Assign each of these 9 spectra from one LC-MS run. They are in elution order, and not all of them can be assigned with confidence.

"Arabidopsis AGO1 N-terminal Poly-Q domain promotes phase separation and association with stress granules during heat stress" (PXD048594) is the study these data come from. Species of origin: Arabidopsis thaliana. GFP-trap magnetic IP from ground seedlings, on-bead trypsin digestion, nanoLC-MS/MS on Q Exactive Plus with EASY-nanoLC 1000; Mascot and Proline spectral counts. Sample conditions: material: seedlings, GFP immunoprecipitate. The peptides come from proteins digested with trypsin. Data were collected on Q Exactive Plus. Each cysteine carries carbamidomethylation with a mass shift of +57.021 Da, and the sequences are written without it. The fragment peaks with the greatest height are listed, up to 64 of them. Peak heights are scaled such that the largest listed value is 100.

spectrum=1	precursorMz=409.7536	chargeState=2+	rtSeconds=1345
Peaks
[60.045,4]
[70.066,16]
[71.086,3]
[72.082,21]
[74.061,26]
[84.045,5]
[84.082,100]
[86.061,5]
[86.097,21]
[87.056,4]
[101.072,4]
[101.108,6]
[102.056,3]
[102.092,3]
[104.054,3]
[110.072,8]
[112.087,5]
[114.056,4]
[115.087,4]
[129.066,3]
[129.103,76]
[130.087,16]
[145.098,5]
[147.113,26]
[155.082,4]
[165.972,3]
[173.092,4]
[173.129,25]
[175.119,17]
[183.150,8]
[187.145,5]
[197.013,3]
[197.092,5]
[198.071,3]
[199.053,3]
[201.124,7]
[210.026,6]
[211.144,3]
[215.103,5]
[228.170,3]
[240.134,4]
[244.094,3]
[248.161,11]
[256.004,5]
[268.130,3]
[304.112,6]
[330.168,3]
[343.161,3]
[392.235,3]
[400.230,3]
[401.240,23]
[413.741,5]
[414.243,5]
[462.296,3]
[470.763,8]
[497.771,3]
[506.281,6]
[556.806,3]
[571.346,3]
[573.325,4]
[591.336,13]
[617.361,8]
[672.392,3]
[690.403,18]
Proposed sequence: KVETLTK (firm, 99%)
Elemental formula: C36H67N9O12 | Intensity explained: 62% | Residues whose order the peaks leave open: T4-L5
Peak assignments: 147.113 y1 +K, 248.161 y2 +T, 462.296 y4 +TL, 591.336 y5 +E, 690.403 y6 +V, 228.170 b2 +KV, 571.346 b5 +ETL, 672.392 b6 +T, 129.103 y1-H2O, 130.087 y1-NH3, 573.325 y5-H2O, 211.144 b2-NH3, 101.108 a1, 401.240 precursor-NH3++, 330.168 VET internal, 72.082 imm V, 74.061 imm T, 84.045 imm E-H2O, 84.082 imm K-NH3, 86.097 imm L/I, 102.056 imm E

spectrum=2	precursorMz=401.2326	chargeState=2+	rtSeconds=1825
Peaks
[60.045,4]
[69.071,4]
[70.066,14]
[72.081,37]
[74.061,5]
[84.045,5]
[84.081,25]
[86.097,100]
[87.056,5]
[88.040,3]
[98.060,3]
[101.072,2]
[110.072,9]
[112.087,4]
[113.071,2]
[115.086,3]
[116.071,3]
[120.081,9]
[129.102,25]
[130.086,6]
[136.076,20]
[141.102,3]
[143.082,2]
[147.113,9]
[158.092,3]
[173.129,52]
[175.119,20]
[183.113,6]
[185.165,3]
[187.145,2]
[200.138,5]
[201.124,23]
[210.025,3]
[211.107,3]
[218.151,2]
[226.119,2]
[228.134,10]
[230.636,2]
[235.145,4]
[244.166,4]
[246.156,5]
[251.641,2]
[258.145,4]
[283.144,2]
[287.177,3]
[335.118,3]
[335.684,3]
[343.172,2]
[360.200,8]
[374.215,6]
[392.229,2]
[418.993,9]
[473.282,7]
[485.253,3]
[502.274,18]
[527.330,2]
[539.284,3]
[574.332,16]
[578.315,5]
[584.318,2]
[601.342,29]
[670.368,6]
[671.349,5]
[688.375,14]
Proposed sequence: INTINAR (tentative, 50%); alternatively LNTLNAR (tentative, 50%)
Peak assignments for the leading candidate: 175.119 y1 +R, 246.156 y2 +A, 360.200 y3 +N, 473.282 y4 +I, 574.332 y5 +T, 688.375 y6 +N, 228.134 b2 +IN, 158.092 y1-NH3, 343.172 y3-NH3, 670.368 y6-H2O, 671.349 y6-NH3, 335.684 y6-H2O++, 211.107 b2-NH3, 539.284 b5-NH3, 200.138 a2, 392.229 precursor-H2O++, 74.061 imm T, 86.097 imm L/I, 87.056 imm N, 112.087 imm R-NH3

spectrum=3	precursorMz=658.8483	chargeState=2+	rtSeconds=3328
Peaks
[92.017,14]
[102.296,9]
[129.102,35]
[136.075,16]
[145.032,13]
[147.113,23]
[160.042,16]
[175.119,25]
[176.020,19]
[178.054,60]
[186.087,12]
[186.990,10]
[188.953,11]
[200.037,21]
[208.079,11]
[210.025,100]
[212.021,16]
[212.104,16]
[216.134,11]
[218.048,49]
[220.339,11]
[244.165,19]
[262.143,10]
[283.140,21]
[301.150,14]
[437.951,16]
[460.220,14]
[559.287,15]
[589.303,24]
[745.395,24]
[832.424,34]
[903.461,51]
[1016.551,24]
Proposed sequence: GATALASGVGTGAQR (good, 90%)
Elemental formula: C53H93N19O20 | Intensity explained: 30% | Residues whose order the peaks leave open: G1-A4, G8-V9, G10-Q14
Peak assignments: 175.119 y1 +R, 589.303 y6, 745.395 y8 +GV, 832.424 y9 +S, 903.461 y10 +A, 1016.551 y11 +L, 301.150 b4, 212.104 b3-H2O, 283.140 b4-H2O

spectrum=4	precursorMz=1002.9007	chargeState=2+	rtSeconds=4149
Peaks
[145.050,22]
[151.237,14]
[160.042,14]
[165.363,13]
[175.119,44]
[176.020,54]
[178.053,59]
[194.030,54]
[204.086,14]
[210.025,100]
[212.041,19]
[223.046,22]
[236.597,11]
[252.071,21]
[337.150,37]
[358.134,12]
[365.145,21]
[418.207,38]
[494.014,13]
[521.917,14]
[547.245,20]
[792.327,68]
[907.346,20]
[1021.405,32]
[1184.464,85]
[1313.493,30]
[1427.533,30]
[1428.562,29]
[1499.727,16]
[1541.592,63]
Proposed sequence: GSGYVNNEYNDGGMEQDR (firm, 99%)
Elemental formula: C80H117N25O34S | Intensity explained: 51% | Residues whose order the peaks leave open: G1-Y4, G12-M14, Q16-D17
Peak assignments: 175.119 y1 +R, 418.207 y3 +QD, 547.245 y4 +E, 792.327 y7 +GGM, 907.346 y8 +D, 1021.405 y9 +N, 1184.464 y10 +Y, 1313.493 y11 +E, 1427.533 y12 +N, 1541.592 y13 +N, 365.145 b4, 337.150 a4, 358.134 NNE internal

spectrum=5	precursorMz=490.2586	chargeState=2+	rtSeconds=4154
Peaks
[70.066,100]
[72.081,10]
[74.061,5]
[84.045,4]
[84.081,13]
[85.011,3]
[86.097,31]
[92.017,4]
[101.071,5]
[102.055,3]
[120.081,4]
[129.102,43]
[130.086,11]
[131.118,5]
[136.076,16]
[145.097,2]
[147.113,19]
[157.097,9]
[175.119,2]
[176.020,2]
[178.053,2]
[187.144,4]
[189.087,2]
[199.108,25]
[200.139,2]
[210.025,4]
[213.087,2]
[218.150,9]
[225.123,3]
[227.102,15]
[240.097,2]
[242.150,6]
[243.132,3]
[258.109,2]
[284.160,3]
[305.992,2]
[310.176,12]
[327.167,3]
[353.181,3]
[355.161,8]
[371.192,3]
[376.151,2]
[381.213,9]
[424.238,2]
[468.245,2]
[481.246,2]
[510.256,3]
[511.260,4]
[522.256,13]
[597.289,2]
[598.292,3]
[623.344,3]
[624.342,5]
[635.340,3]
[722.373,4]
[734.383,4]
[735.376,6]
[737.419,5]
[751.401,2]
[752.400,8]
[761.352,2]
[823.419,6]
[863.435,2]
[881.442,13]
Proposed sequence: GVTSLPDYK (firm, 99%)
Elemental formula: C44H70N10O15 | Intensity explained: 59% | Residues whose order the peaks leave open: G1-V2, P6-D7
Peak assignments: 147.113 y1 +K, 310.176 y2 +Y, 522.256 y4 +PD, 635.340 y5 +L, 722.373 y6 +S, 823.419 y7 +T, 157.097 b2 +GV, 130.086 y1-NH3, 327.167 b4-H2O, 129.102 a2, 189.087 TS internal, 213.087 PD internal, 376.151 PDY internal, 70.066 imm P, 72.081 imm V, 74.061 imm T, 84.081 imm K-NH3, 86.097 imm L/I, 136.076 imm Y

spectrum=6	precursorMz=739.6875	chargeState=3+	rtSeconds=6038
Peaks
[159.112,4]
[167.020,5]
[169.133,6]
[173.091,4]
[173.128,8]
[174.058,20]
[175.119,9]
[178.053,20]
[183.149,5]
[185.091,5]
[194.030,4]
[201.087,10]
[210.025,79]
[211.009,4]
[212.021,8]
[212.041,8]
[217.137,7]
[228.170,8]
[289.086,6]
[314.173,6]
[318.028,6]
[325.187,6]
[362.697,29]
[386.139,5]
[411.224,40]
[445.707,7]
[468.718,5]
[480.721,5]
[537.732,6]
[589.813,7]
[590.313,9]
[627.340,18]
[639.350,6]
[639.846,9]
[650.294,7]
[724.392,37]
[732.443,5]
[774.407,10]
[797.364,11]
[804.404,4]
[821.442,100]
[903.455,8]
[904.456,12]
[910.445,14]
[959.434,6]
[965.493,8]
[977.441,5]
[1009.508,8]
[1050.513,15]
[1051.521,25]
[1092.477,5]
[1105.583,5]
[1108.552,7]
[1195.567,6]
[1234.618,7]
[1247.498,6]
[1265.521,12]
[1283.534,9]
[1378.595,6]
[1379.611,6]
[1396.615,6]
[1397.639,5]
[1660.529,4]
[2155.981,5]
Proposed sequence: (ac)-MDPVQSHGSQSSLPPPFHAR (good, 90%)
Elemental formula: C96H145N29O30S | Intensity explained: 42% | Residues whose order the peaks leave open: V4-S12, P16-A19
Peak assignments: 175.119 y1 +R, 627.340 y5, 314.173 y5++, 724.392 y6 +P, 362.697 y6++, 821.442 y7 +P, 411.224 y7++, 174.058 b1 +(ac)-M, 289.086 b2 +D, 386.139 b3 +P, 1283.534 b12, 1396.615 b13 +L, 1265.521 b12-H2O, 1378.595 b13-H2O, 977.441 b18-H2O++, 325.187 PVQ internal

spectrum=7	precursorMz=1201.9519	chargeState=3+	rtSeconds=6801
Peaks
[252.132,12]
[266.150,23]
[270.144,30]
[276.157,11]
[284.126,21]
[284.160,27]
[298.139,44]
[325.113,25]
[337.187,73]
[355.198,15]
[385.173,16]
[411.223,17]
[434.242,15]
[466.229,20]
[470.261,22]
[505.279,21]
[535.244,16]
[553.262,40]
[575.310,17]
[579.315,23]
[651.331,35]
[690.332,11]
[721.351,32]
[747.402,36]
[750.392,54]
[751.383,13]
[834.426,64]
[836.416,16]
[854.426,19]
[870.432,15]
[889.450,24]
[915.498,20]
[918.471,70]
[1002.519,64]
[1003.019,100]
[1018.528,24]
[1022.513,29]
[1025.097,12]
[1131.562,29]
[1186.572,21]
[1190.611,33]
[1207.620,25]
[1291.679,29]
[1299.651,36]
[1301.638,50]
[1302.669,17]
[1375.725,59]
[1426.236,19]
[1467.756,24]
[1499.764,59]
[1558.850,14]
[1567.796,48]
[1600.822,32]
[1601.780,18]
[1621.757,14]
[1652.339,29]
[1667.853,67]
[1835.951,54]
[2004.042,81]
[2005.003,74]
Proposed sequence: VTTPAPADTPAPAPAEIPAPAPAPTPADVTKDVAEEK (good, 90%)
Elemental formula: C160H255N39O55 | Intensity explained: 76% | Residues whose order the peaks leave open: V1-A5, P6-D8, P10-A11, P12-A13, P14-I17, P18-A19, P20-A21, P22-A23, P24-T25, P26-D28, V29-K31, V33-E35, E36-K37
Peak assignments: 276.157 y2 +EK, 575.310 y5 +VAE, 690.332 y6 +D, 1018.528 y9 +VTK, 1301.638 y12 +PAD, 651.331 y12++, 1499.764 y14 +PT, 750.392 y14++, 1667.853 y16 +PA, 834.426 y16++, 1835.951 y18 +PA, 918.471 y18++, 2004.042 y20 +PA, 1002.519 y20++, 1207.620 y24++, 1291.679 y26++ +PA, 1375.725 y28++ +PA, 1426.236 y29++ +T, 1567.796 y32++ +PAD, 470.261 b5, 854.426 b9, 1022.513 b11 +PA, 1190.611 b13 +PA, 1600.822 b17, 1186.572 y11-H2O, 284.160 b3-H2O, 836.416 b9-H2O, 266.150 PAP internal, 270.144 TPA internal, 284.126 PAD internal, 298.139 PAE internal, 337.187 PAPA internal, 385.173 PADT internal, 411.223 PAEI internal, 434.242 PAPAP internal, 466.229 PAPAE internal, 505.279 PAPAPA internal, 553.262 PAPADT internal, 579.315 PAPAEI internal, 1003.019 y20++ iso1

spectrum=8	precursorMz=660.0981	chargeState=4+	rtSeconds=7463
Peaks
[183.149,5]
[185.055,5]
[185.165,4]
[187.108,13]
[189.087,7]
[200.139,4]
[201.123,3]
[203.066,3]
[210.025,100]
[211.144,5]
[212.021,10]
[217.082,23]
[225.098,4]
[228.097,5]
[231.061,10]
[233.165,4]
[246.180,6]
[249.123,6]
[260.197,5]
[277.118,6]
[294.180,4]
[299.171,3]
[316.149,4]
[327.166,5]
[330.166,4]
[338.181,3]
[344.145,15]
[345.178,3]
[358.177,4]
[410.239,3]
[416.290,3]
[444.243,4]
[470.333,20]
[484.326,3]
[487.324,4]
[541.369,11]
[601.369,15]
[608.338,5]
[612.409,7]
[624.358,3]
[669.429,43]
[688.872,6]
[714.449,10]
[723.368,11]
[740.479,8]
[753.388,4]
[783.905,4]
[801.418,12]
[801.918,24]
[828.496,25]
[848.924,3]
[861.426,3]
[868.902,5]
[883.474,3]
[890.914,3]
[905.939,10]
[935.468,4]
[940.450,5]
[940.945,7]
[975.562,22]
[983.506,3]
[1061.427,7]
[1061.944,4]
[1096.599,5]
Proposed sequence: ASSVVKESFSKLDTSEDSAGAAPLLK (good, 90%)
Elemental formula: C114H189N29O42 | Intensity explained: 23% | Residues whose order the peaks leave open: A1-V4, K6-S15, E16-D17, S18-A19, P23-L24, L25-K26
Peak assignments: 260.197 y2 +LK, 470.333 y4 +PL, 541.369 y5 +A, 612.409 y6 +A, 669.429 y7 +G, 345.178 b4, 444.243 b5 +V, 783.905 b15++, 905.939 b17++ +ED, 228.097 b3-H2O, 327.166 b4-H2O, 940.450 b18-H2O++, 940.945 b18-NH3++, 330.166 LDT internal

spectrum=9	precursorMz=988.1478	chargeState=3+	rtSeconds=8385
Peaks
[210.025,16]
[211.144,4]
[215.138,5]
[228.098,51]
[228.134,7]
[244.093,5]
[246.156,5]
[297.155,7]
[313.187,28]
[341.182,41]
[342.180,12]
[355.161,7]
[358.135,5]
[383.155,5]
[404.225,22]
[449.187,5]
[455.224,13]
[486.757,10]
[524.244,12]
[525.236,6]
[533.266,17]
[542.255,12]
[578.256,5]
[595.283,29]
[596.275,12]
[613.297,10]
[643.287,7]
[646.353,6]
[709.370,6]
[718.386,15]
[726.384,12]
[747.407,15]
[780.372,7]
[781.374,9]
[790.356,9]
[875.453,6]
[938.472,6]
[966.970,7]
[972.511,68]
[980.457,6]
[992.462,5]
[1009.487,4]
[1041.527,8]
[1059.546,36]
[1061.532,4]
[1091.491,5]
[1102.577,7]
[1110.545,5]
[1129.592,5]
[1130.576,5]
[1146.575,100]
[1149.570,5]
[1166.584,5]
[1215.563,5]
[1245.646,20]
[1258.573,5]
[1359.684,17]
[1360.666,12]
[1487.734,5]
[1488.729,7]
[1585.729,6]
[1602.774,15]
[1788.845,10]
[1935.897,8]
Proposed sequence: (ac)-ANLNSAIDSVFWDQNVSSPQTLEGTAR (firm, 99%)
Elemental formula: C127H196N36O46 | Intensity explained: 79% | Residues whose order the peaks leave open: A1-N2, S9-V10, G24-T25, A26-R27
Peak assignments: 246.156 y2 +AR, 404.225 y4 +GT, 533.266 y5 +E, 646.353 y6 +L, 747.407 y7 +T, 875.453 y8 +Q, 972.511 y9 +P, 486.757 y9++, 1059.546 y10 +S, 1146.575 y11 +S, 1245.646 y12 +V, 1359.684 y13 +N, 1487.734 y14 +Q, 1602.774 y15 +D, 1788.845 y16 +W, 1935.897 y17 +F, 1061.532 y19++ +SV, 228.098 b2 +(ac)-AN, 341.182 b3 +L, 455.224 b4 +N, 542.255 b5 +S, 613.297 b6 +A, 726.384 b7 +I, 1360.666 b12, 1041.527 y10-H2O, 524.244 b5-H2O, 525.236 b5-NH3, 595.283 b6-H2O, 596.275 b6-NH3, 1009.487 b10-H2O, 1585.729 b14-H2O, 313.187 a3, 215.138 TL internal, 228.134 NL internal, 244.093 DQ internal, 342.180 NLN internal, 358.135 DQN internal, 1488.729 y14 iso1